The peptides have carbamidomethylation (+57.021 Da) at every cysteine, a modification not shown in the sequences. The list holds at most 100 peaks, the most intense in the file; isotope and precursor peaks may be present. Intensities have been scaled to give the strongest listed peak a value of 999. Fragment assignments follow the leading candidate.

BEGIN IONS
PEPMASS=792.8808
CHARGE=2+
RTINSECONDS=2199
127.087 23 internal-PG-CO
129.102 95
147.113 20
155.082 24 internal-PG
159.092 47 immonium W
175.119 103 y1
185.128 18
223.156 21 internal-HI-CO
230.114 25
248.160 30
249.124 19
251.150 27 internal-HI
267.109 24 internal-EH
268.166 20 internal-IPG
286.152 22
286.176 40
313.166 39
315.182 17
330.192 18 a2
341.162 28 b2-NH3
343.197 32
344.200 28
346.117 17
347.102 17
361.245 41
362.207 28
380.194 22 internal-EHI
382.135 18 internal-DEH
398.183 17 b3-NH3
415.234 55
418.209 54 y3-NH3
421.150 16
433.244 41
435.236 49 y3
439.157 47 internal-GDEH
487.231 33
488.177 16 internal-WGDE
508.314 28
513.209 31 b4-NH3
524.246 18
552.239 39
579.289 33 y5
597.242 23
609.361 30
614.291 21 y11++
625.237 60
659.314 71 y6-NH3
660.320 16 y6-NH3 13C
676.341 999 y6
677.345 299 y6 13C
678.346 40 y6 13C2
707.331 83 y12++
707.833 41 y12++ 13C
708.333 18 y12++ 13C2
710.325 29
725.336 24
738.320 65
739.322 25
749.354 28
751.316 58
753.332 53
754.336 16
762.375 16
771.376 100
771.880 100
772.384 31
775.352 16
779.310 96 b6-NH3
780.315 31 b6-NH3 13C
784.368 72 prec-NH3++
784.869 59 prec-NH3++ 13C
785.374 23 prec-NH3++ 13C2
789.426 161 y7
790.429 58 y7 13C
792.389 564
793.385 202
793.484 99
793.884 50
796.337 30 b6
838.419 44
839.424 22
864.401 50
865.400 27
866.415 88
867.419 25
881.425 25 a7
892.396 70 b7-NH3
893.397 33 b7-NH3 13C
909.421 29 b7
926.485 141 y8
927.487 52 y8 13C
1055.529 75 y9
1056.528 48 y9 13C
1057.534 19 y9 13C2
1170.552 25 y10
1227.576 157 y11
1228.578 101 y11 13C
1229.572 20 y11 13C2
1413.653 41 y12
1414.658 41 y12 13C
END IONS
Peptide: [+43.0058]-KWGDEHIPGSPYR (high, 99%)
Mods: carbamylation on the N-terminus; Molecular formula: C71H101N21O21; Calculated mass: 1583.7481 Da; Explained intensity: 59%; Bond coverage: 10 of 12; Protein: Filamin-A (FLNA, P21333); Species: Homo sapiens; Neutral mass: 1583.747 Da; Order not fixed by the main ion series: G9-S10, P11-Y12

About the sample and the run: Species of origin: Homo sapiens. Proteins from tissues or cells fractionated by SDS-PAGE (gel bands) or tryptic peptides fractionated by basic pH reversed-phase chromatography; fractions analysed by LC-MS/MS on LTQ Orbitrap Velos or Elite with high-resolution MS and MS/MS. The sample: clinical group: histologically normal; time: adult; material: monocytes; extract: basic reversed-phase peptide fractionation; method: basic reversed-phase fractionation, LTQ Orbitrap Elite; fraction: 16. The fragmentation method was HCD.